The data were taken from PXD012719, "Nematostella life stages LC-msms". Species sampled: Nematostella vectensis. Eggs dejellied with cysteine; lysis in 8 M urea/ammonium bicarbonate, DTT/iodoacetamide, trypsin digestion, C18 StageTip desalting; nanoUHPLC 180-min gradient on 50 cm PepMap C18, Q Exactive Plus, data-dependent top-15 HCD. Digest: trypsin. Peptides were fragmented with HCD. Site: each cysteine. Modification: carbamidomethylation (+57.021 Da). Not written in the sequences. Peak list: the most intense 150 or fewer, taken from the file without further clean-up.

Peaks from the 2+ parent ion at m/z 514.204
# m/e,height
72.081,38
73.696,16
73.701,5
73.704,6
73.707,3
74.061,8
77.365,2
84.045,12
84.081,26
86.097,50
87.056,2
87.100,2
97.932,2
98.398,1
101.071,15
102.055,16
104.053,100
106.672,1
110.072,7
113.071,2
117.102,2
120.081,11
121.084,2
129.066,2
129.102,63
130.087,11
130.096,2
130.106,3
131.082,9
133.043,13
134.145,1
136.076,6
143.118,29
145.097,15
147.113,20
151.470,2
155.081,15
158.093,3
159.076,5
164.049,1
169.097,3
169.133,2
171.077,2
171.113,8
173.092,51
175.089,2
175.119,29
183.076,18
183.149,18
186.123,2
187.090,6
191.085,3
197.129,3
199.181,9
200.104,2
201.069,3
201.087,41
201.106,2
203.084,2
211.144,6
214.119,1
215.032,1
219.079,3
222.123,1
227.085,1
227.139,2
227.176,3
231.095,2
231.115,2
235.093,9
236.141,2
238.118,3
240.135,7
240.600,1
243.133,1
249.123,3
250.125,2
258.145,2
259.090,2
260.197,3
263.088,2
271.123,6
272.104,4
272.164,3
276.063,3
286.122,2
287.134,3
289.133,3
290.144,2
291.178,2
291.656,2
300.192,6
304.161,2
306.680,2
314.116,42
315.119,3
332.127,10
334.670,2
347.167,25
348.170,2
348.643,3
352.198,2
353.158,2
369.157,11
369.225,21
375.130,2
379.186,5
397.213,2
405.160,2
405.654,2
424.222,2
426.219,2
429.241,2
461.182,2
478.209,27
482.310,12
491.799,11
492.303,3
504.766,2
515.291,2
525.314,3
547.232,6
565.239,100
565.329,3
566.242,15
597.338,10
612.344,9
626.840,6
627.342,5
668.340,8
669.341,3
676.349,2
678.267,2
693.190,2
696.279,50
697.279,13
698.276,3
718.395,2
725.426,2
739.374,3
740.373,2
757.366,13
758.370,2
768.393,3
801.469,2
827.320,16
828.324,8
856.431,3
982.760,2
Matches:
1. EAMMSMGDR (prob. 0.99)
Modifications: none
Calculated monoisotopic mass: 1026.3933 Da
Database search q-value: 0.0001
Protein: EF-hand domain-containing protein (NEMVEDRAFT_v1g240868, A7RUY1)
Taxon: Nematostella vectensis
Order not fixed by the main ion series: E1-A2
Annotated peaks:
  175.119 y1
  290.144 y2
  347.167 y3
  478.209 y4
  565.239 y5
  696.279 y6
  348.643 y6^2
  827.320 y7
  201.087 b2
  332.127 b3
  158.093 y1-NH3
  461.182 y4-NH3
  231.095 y4-NH3^2
  547.232 y5-H2O
  678.267 y6-H2O
  405.160 y7-H2O^2
  405.654 y7-NH3^2
  183.076 b2-H2O
  314.116 b3-H2O
  102.055 a1
  173.092 a2
  175.089 AM-CO internal
  191.085 MS-CO internal
  201.069 MS-H2O internal
  203.084 AM internal
  219.079 MS internal
  235.093 MM-CO internal
  263.088 MM internal
  84.045 imm(E-H2O)
  104.053 imm(M)
  315.119 b3-H2O+i
  348.170 y3+i
  566.242 y5+i
  697.279 y6+i
  698.276 y6+2i
  828.324 y7+i
Further peaks fit a co-eluting peptide: TAVCDIPPR/2 at m/z 514.76, with y3 369.225, y4 482.310, y5 597.338, y6 757.366, y7 856.431